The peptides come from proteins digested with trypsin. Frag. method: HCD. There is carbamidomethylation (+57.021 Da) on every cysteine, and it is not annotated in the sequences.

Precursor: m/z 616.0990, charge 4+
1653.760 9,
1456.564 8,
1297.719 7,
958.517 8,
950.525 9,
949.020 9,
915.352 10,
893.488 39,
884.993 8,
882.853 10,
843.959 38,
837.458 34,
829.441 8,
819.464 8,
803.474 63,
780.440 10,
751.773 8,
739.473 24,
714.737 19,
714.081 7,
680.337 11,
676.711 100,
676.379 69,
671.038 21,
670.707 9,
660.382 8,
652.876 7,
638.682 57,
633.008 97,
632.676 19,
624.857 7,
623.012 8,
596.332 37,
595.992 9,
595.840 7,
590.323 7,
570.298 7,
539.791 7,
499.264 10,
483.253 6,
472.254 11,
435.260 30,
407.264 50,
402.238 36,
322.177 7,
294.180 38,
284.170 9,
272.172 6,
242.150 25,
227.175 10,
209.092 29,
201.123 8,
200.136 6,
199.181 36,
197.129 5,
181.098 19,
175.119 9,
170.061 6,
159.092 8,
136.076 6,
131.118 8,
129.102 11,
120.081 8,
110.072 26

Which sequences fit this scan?
[Gln->pyro-Glu]-QPLLLQVSVQREHLGPLASGAHK
Certainty: 0.99

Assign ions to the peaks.
110.07 = immonium H | 129.10 = y1-18 | 181.10 = a2 | 209.09 = b2 | 284.17 = y2 | 294.18 = a3 | 322.18 = b3 | 407.26 = a4 | 435.26 = b4 | 499.26 = y5 | 570.30 = y6 | 595.99 = y17(3+) | 638.68 = y18(3+) | 676.38 = y19(3+) | 676.71 = y19(3+)+i | 714.08 = y20(3+) | 751.77 = y21(3+) | 780.44 = y8 | 837.46 = y9 | 843.96 = y16(2+) | 884.99 = y17-17(2+) | 893.49 = y17(2+) | 949.02 = y18-17(2+) | 950.53 = y10